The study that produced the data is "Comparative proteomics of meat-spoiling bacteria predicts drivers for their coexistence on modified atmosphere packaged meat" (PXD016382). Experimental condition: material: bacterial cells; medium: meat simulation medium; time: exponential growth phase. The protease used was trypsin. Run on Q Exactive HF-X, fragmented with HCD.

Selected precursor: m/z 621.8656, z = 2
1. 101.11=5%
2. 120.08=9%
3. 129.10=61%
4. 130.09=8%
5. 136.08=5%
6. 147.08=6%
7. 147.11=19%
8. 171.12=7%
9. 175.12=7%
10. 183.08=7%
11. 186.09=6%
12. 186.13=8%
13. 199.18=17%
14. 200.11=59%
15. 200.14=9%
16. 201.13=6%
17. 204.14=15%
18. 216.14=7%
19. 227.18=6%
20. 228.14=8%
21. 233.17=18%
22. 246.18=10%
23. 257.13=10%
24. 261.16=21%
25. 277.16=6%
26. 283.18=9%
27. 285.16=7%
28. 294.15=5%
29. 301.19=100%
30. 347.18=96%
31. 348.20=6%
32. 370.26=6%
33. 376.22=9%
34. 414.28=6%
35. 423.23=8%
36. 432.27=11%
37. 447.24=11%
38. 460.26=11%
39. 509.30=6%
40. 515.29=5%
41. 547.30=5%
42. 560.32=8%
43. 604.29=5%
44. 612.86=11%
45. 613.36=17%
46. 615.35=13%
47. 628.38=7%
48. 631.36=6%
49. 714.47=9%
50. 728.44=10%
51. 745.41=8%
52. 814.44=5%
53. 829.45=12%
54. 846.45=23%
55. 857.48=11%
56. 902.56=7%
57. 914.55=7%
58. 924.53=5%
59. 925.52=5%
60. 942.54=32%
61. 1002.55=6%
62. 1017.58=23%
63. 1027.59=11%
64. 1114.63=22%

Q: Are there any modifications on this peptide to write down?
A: No, nothing to report.

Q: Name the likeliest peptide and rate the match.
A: KSGLEISNLPGK, 0.99

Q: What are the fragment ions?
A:
301.19  y3
129.10  y1-H2O
942.54  b9
1114.63  y11
147.11  y1
613.36  precursor-NH3(2+)
204.14  y2
615.35  y6
829.45  b8
857.48  y8
1027.59  y10
612.86  precursor-H2O(2+)
728.44  y7
283.18  y3-H2O
186.13  y2-H2O
130.09  y1-NH3
628.38  b6
216.14  b2
914.55  a9
414.28  y4
924.53  b9-H2O
515.29  b5
101.11  a1
Likely co-fragmented peptide: LGAGVTNAIGTGGR/2 at m/z 622.35, with b2 171.12, y1 175.12, y5 447.24, y6 560.32, y7 631.36, y8 745.41, y9 846.45, y11 1002.55